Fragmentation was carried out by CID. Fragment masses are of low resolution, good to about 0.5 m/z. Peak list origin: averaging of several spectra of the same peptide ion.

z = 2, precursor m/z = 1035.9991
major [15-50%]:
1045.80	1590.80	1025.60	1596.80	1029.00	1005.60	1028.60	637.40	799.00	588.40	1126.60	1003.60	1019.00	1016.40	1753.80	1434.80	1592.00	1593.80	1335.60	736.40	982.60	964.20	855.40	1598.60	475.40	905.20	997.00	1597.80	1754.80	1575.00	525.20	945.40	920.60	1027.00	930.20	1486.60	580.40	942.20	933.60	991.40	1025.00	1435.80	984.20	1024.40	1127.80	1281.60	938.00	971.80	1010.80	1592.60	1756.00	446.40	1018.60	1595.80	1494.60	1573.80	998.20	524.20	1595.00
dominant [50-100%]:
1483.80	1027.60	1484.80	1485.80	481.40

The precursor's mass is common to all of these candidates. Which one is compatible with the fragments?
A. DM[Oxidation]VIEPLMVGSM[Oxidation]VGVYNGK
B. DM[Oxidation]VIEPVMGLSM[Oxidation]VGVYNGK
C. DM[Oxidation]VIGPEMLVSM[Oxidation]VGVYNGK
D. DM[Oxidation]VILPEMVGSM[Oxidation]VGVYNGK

Candidate D. The number of matched b and y ions is 16 for A, 13 for B, 13 for C and 18 for D.

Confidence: 99%
Fragment assignments: 475.40 -> b4, 481.40 -> y4, 580.40 -> y5, 588.40 -> b5, 637.40 -> y6, 736.40 -> y7, 799.00 -> y15²⁺, 855.40 -> y16²⁺, 905.20 -> y17²⁺, 945.40 -> b8, 1027.00 -> prec-H2O²⁺, 1027.60 -> y10, 1028.60 -> y10 M+1, 1126.60 -> y11, 1335.60 -> b12, 1434.80 -> b13, 1435.80 -> b13 M+1, 1483.80 -> y14, 1484.80 -> y14 M+1, 1590.80 -> b15, 1592.00 -> b15 M+1, 1596.80 -> y15, 1597.80 -> y15 M+1, 1753.80 -> b16, 1754.80 -> b16 M+1